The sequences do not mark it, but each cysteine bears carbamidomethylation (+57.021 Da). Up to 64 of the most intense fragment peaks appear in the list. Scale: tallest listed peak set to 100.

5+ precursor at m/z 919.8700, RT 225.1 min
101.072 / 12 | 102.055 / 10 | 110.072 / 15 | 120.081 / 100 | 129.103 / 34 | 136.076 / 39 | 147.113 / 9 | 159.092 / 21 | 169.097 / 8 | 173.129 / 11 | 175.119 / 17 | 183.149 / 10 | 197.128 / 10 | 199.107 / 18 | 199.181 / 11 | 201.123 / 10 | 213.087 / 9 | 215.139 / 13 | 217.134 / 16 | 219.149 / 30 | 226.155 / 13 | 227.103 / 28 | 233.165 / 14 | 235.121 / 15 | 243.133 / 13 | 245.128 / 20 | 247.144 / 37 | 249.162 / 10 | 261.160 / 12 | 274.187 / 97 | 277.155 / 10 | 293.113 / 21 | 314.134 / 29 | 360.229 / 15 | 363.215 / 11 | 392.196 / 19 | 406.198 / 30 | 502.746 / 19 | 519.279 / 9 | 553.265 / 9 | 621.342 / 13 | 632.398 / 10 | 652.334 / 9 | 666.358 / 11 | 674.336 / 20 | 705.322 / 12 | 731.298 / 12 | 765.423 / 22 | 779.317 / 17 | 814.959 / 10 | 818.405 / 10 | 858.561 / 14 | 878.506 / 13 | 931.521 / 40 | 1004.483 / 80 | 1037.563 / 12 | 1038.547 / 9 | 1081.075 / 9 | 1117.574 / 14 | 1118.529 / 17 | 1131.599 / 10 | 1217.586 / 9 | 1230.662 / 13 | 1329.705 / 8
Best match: VFLYELLPESPFFLECNSFTSPDPHKGLVLLPKTECDVR via the M+1 peak
Assignment confidence: 90%
PTMs: only the fixed ones
Chemical formula: C212H321N49O61S2
Calculated mass: 4593.2964 Da
Share of listed intensity explained: 76%
From protein: Coronin-7 (CORO7, P57737)
Neutral mass: 4594.314 Da (M+1 peak)
Order not fixed by the main ion series: V1-F2, Y4-E5, P8-F19, P22-D23, P24-V29, P32-D37
Peak annotations: [(102.06, "Imm-E"), (110.07, "Imm-H"), (120.08, "Imm-F"), (136.08, "Imm-Y"), (175.12, "y1"), (199.11, "internal PE-CO"), (213.09, "internal PD"), (215.14, "internal EL-CO"), (217.13, "internal PF-CO"), (219.15, "a2"), (226.16, "internal PK"), (227.10, "internal PE"), (233.17, "internal FL-CO"), (235.12, "internal PH"), (243.13, "internal EL"), (245.13, "internal PF"), (247.14, "b2"), (249.16, "internal LY-CO"), (261.16, "internal FL"), (274.19, "y2"), (277.16, "internal LY"), (293.11, "internal YE"), (314.13, "internal PES"), (360.23, "b3"), (363.22, "internal PHK"), (392.20, "internal PFF"), (406.20, "internal LYE"), (502.75, "y8^2+"), (519.28, "internal LYEL"), (553.27, "internal FLYE"), (652.33, "b5"), (705.32, "internal PESPFF"), (765.42, "b6"), (878.51, "b7"), (931.52, "y16^2+"), (1004.48, "y8"), (1037.56, "y18^2+"), (1081.08, "y19^2+"), (1117.57, "y9"), (1131.60, "y20^2+"), (1230.66, "y10")]

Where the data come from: Source organism: Homo sapiens. Conditions of this sample: material: peripheral blood mononuclear cells; treatment: inflammatory stimulation; extract: nuclear proteins; method: Q Exactive LC-MS/MS. Cleaved with trypsin. Fragmentation by HCD.